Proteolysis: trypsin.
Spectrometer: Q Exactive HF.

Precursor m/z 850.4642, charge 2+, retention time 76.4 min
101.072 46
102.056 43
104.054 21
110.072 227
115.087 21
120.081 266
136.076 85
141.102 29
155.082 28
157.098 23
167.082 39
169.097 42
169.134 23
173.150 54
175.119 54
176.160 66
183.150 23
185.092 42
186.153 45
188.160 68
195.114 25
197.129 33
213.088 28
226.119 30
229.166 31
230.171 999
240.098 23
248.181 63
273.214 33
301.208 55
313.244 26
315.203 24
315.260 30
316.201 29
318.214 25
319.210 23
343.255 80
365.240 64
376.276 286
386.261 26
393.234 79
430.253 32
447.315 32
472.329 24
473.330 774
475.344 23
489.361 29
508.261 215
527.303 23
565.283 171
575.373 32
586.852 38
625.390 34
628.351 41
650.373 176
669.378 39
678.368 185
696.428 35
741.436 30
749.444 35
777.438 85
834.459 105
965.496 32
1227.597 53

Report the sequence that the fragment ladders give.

The precursor, m/z 850.4642 with charge state 2+, has neutral mass 1698.914 Da.

We read the b series from the N-terminus, starting from a proton (1.007):
b1 393.234: +392.227 = Y with the terminal +229.16
b2 508.261: +115.027 = D
b3 565.283: +57.022 = G
b4 678.368: +113.085 = L/I
b5 777.438: +99.070 = V
b6 834.459: +57.021 = G
b7 965.496: +131.037 = M
b9 1227.597: +262.101 = a mass that would fit D + F
Last b -> MH+ - H2O (whole peptide): 454.31 = a mass that would fit K(+229.16) + P

Together the steps give [TMT6plex]-YDGLVGM[262.101][454.31], with each open stretch written as its mass. L is written for L/I.

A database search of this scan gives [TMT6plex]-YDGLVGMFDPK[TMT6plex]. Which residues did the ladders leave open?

262.101 = FD (calculated 262.095)
454.31 = PK[TMT6plex] (calculated 454.311)
Total: 1698.906 Da calculated, 1698.914 Da from the precursor.

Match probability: 0.99
Peak annotations: y1 = 376.276, y2 = 473.330, b1 = 393.234, b2 = 508.261, b3 = 565.283, b4 = 678.368, b5 = 777.438, b6 = 834.459, b7 = 965.496, b9 = 1227.597, a1 = 365.240, a4 = 650.373, a5 = 749.444, VG internal = 157.098, DP-CO internal = 185.092, DP internal = 213.088, Imm-M = 104.054, Imm-F = 120.081, Imm-Y = 136.076, tag ion = 230.171